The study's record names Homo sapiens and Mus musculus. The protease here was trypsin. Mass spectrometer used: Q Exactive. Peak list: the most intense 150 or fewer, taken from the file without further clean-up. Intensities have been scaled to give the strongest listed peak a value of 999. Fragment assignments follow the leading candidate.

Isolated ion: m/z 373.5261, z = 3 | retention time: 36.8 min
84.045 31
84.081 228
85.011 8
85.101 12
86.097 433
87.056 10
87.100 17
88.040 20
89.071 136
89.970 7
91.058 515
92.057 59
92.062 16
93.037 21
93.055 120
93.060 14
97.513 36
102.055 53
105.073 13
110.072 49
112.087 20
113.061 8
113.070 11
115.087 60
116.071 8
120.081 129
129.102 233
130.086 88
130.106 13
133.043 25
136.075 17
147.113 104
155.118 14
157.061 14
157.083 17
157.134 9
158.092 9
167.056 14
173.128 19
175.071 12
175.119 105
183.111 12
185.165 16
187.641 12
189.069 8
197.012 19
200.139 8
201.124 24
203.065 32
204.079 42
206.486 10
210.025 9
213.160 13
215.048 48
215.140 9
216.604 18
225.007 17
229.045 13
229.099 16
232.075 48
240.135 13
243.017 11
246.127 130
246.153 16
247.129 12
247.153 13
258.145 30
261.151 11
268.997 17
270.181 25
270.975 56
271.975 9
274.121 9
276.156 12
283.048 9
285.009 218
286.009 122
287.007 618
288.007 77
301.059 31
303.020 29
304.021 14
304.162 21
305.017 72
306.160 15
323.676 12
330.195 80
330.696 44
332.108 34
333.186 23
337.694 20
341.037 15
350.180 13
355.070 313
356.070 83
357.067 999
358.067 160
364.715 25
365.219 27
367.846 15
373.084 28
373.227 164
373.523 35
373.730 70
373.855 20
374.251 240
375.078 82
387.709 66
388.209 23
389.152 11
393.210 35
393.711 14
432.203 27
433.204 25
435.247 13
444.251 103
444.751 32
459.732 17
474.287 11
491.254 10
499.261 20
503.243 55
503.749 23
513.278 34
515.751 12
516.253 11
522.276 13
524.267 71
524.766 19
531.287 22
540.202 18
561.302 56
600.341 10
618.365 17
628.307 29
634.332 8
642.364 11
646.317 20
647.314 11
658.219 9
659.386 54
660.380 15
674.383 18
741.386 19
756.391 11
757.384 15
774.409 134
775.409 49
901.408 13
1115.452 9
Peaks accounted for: 84.045 -> immonium E-H2O, 84.081 -> immonium K-NH3, 86.097 -> immonium L/I, 87.056 -> immonium N, 87.100 -> immonium L/I 13C, 88.040 -> immonium D, 102.055 -> immonium E, 112.087 -> immonium R-NH3, 129.102 -> y1-H2O, 130.086 -> y1-NH3, 130.106 -> y1-H2O 13C, 133.043 -> immonium C(cam), 147.113 -> y1, 204.079 -> a2, 232.075 -> b2, 258.145 -> y2-H2O, 276.156 -> y2, 330.195 -> y5(2+), 330.696 -> y5(2+) 13C, 367.846 -> precursor-NH3(3+), 373.523 -> precursor(3+), 373.855 -> precursor(3+) 13C, 387.709 -> y6(2+), 388.209 -> y6(2+) 13C, 435.247 -> y7-H2O(2+), 444.251 -> y7(2+), 444.751 -> y7(2+) 13C, 515.751 -> y8-NH3(2+), 516.253 -> y8-NH3(2+) 13C, 524.267 -> y8(2+), 524.766 -> y8(2+) 13C, 659.386 -> y5, 757.384 -> y6-NH3, 774.409 -> y6, 775.409 -> y6 13C
Top hit: AC[Carbamidomethyl]IDNRLEK
Confidence: secure
Not ruled out: none
Elemental formula: C45H79N15O16S
Theoretical neutral mass: 1117.5550 Da
Precursor error: +1.3 ppm
Share of listed intensity explained: 26%
From protein: 1,25-dihydroxyvitamin D(3) 24-hydroxylase, mitochondrial (CYP24A1, Q07973)
Position in protein: 284-292
Observed mass: 1117.556 Da
Order taken from the database: N5-L7